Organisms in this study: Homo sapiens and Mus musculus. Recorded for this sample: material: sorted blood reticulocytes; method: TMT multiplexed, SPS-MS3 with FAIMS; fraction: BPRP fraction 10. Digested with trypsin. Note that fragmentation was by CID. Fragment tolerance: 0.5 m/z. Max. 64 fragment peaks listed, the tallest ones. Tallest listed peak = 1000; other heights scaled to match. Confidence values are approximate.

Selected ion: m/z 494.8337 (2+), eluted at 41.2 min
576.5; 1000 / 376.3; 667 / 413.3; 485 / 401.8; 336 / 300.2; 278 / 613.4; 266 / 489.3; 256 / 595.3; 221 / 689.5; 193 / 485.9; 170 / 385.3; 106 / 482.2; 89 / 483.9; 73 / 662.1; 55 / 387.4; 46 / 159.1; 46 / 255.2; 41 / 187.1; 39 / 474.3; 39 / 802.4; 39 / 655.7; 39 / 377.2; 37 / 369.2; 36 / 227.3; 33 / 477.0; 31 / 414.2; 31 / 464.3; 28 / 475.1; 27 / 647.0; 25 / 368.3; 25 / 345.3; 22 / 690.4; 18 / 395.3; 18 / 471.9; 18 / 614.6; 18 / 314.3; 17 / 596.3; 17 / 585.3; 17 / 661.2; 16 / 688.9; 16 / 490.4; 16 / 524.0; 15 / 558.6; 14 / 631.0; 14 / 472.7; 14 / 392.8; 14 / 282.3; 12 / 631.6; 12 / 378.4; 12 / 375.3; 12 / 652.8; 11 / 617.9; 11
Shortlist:
  SVLISLK(tmt): 0.50
  SVIISIK(tmt): 0.50
Leucine and isoleucine cannot be told apart here.
Assignments, taking the likeliest candidate: 159.1 a2, 187.1 b2, 300.2 b3, 345.3 y4^2+, 376.3 y1, 377.2 y1 13C, 385.3 a4, 401.8 y5^2+, 413.3 b4, 414.2 b4 13C, 482.2 b5-H2O, 485.9 precursor-H2O^2+, 489.3 y2, 490.4 y2 13C, 576.5 y3, 595.3 b6-H2O, 596.3 b6-H2O 13C, 613.4 b6, 614.6 b6 13C, 689.5 y4, 690.4 y4 13C, 802.4 y5